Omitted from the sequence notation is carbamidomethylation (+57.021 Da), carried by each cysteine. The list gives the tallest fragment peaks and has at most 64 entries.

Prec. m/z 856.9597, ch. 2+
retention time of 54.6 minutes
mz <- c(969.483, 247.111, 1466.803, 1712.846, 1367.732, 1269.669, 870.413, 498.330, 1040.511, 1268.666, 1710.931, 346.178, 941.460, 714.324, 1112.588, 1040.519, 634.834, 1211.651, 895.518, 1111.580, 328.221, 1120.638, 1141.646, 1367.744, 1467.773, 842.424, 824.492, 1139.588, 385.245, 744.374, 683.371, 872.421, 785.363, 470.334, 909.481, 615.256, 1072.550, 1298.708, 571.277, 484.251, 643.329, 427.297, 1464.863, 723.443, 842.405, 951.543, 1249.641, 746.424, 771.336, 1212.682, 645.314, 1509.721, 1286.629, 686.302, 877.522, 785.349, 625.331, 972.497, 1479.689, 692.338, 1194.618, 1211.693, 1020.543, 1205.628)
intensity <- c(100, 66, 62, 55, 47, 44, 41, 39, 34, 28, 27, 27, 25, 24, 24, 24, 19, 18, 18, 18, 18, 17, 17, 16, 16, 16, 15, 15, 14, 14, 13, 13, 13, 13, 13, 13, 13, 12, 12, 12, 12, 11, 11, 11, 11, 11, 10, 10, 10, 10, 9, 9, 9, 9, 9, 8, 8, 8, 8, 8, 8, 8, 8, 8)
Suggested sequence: TLIVAPQTAGCVGVVPM 99%
Mods: only the fixed ones | Chemical formula: C75H129N19O22S2 | Monoisotopic mass: 1711.9001 Da | Mass error: +2.8 ppm | Bonds covered: 11 of 16 | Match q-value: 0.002 | Protein: DUF4377 domain-containing protein (D1632_09285, A0A3M7LDV6) | Location: 41-57 | Organism: Chryseobacterium nematophagum | Measured neutral mass: 1711.905 Da | Termini: one end was not made by the enzyme | Stretches of unproven order: T1-I3, P6-Q7, G10-C11, P16-M17
Peak assignments:
- y_2, 247.111
- b_15, 1466.803
- b_14, 1367.732
- b_13+i, 1269.669
- b_5, 498.330
- b_13, 1268.666
- y_3, 346.178
- b_11, 1112.588
- b_12, 1211.651
- b_9, 895.518
- b_3, 328.221
- b_8, 824.492
- a_5, 470.334
- internal-PQTAGC, 615.256
- b_4, 427.297
- b_7, 723.443
- y_13, 1286.629
- b_9-H2O, 877.522
- b_12-NH3, 1194.618

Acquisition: Species of origin: Chryseobacterium nematophagum. Experimental condition: material: culture supernatant (secreted proteins); time: overnight culture; extract: TCA precipitation. The peptides result from digestion with trypsin. The spectra were recorded on timsTOF HT.